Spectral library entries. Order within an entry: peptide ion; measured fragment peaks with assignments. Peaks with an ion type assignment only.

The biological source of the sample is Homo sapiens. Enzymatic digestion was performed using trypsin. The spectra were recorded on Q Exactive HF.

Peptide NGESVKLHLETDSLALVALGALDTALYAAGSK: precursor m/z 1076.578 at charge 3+
291.165 [66] [y3],
301.114 [124] [b3],
362.203 [99] [y4],
370.136 [41] [b4-H2O],
433.240 [143] [y5],
469.203 [71] [b5-H2O],
596.302 [170] [y6],
709.385 [106] [y7],
728.396 [43] [b7],
753.381 [55] [b14-H2O(2+)],
762.394 [66] [b14(2+)],
780.421 [102] [y8],
788.902 [49] [b15-H2O(2+)],
789.403 [58] [b15-H2O(2+) 13C],
797.907 [366] [b15(2+)],
845.938 [47] [b16-NH3(2+)],
847.445 [44] [b8-H2O],
854.449 [283] [b16(2+)],
881.472 [167] [y9],
895.473 [51] [b17-NH3(2+)],
903.981 [183] [b17(2+)],
939.502 [205] [b18(2+)],
996.045 [55] [b19(2+)],
996.502 [404] [y10],
1024.553 [70] [b20(2+)],
1109.584 [337] [y11],
1180.619 [302] [y12],
1219.630 [54] [y13-H2O],
1237.641 [999] [y13],
1350.726 [307] [y14],
1421.761 [320] [y15],
1520.822 [146] [y16],
1594.805 [52] [b15],
1633.923 [45] [y17]
Confidence: near certain, 99%

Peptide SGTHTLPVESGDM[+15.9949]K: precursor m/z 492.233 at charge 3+
102.055 [255] [immonium E],
110.072 [321] [immonium H],
129.102 [570] [y1-H2O],
130.086 [214] [y1-NH3],
131.081 [154] [internal GT-CO],
141.066 [120] [internal GT-H2O],
147.113 [237] [y1],
159.076 [47] [internal GT],
215.139 [133] [internal TL],
230.150 [240] [y2-CH4SO],
260.088 [54] [internal SGD],
294.149 [392] [y2],
326.170 [122] [internal PVE],
338.674 [201] [b7-H2O(2+)],
347.679 [260] [b7(2+)],
402.197 [160] [y4-CH4SO],
409.172 [57] [y3],
466.198 [460] [y4],
484.214 [231] [b5],
489.229 [391] [y5-CH4SO],
538.254 [52] [y10-NH3(2+)],
553.222 [519] [y5],
569.302 [132] [a6],
579.288 [631] [b6-H2O],
597.298 [999] [b6],
618.272 [421] [y6-CH4SO],
664.260 [254] [y6-H2O],
682.271 [577] [y6],
694.359 [49] [b7],
775.405 [48] [b8-H2O],
793.416 [195] [b8]
Confidence: near certain, 99%

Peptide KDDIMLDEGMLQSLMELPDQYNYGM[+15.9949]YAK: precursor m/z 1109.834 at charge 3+
341.144 [90] [b3-H2O],
472.239 [51] [b4],
585.268 [93] [y5],
603.270 [48] [b5],
683.291 [125] [y11(2+)],
716.355 [110] [b6],
729.829 [52] [b13-H2O(2+)],
748.328 [87] [y6],
862.372 [107] [y7],
961.439 [81] [y8-CH4SO],
1025.440 [128] [y8],
1148.492 [177] [b10],
1261.571 [143] [b11],
1301.576 [331] [y11-CH4SO],
1365.574 [999] [y11],
1389.642 [86] [b12],
1476.652 [86] [b13],
1478.662 [123] [y12],
1591.701 [148] [y27-NH3(2+)],
1607.696 [110] [y13],
1962.905 [113] [b17]
Confidence: very likely, 95%

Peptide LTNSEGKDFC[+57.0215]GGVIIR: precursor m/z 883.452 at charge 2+
175.119 [498] [y1],
187.144 [115] [a2],
202.083 [79] [internal NS],
215.139 [111] [b2],
216.098 [69] [internal TN],
288.204 [104] [y2],
311.171 [99] [b3-H2O],
329.181 [64] [b3],
401.289 [230] [y3],
416.212 [77] [b4],
527.248 [104] [b5-H2O],
557.379 [86] [y5],
611.319 [100] [y11(2+)],
614.400 [312] [y6],
667.344 [67] [y12-NH3(2+)],
719.365 [64] [y13(2+)],
774.431 [426] [y7],
776.374 [337] [y14(2+)],
826.908 [225] [y15(2+)],
827.408 [269] [y15(2+) 13C],
845.405 [216] [b8],
874.444 [277] [p-H2O(2+)],
874.941 [380] [p-NH3(2+)],
921.490 [686] [y8],
1036.529 [999] [y9],
1164.617 [308] [y10],
1221.642 [959] [y11],
1350.693 [284] [y12],
1437.724 [275] [y13],
1551.746 [92] [y14]
Confidence: near certain, 99%